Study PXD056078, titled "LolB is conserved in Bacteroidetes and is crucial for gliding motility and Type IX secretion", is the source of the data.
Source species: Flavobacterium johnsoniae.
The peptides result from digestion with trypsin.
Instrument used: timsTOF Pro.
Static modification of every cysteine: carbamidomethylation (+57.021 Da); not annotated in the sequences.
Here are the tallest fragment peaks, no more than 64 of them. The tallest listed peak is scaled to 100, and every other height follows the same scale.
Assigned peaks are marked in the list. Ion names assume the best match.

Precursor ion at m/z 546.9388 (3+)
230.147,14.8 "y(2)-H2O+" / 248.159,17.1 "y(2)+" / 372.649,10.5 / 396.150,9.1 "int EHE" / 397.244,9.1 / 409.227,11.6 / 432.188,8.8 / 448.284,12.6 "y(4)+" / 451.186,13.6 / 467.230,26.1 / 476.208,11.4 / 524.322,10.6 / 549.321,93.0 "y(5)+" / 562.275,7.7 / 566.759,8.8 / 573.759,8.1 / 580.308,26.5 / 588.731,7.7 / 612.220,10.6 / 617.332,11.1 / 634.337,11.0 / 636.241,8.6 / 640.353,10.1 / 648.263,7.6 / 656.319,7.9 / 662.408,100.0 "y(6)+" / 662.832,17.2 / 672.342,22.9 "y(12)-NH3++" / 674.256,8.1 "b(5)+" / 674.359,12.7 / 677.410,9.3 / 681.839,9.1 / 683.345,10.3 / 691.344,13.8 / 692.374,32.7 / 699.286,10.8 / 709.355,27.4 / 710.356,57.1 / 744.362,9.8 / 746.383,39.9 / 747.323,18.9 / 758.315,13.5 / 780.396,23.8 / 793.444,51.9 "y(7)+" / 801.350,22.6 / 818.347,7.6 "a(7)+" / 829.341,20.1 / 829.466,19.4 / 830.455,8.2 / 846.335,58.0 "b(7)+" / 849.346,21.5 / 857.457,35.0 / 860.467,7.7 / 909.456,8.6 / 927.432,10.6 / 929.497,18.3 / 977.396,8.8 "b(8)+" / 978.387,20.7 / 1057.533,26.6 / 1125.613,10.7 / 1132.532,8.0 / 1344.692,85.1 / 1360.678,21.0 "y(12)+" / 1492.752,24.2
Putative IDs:
1. FMEHETAMLTSLTK	confident, 99%
PTMs: none | Molecular formula: C71H115N17O23S2 | Precursor error: +9.3 ppm | Intensity explained: 33% | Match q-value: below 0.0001 | Taxon: Flavobacterium johnsoniae | Neutral mass: 1637.795 Da